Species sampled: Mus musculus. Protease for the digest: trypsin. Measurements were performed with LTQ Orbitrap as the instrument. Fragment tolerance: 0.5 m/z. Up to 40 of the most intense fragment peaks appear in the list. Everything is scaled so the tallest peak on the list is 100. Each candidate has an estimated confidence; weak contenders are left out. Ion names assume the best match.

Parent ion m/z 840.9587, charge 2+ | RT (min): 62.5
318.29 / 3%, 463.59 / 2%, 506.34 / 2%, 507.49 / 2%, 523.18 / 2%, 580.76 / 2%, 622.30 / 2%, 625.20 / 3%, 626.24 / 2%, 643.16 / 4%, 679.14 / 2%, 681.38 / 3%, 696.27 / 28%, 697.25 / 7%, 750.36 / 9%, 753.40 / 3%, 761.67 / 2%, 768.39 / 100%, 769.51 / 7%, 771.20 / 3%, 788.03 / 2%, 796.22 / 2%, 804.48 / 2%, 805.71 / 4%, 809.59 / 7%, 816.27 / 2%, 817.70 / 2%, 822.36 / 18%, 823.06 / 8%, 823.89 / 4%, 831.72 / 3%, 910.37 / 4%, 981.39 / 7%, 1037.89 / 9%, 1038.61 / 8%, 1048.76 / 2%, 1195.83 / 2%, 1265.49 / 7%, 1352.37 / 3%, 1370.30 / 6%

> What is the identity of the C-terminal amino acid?
That is lysine (K).

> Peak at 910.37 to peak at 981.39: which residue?
gap=71.02; residue=alanine (A); residue mass=71.04

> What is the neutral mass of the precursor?
(m/z − 1.00728) × 2 = 1679.903 Da.

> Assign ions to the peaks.
- y5, 523.18
- y7, 681.38
- y9, 910.37
- y10, 981.39
- y11, 1038.61
- y14, 1265.49
- b7, 643.16
- b9, 771.20
- b7-H2O, 625.20
- b9-H2O, 753.40
- precursor-H2O++, 831.72

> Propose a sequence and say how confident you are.
1. GMVQGGLGATQSALVGTK(+6.02) (prob. 99%)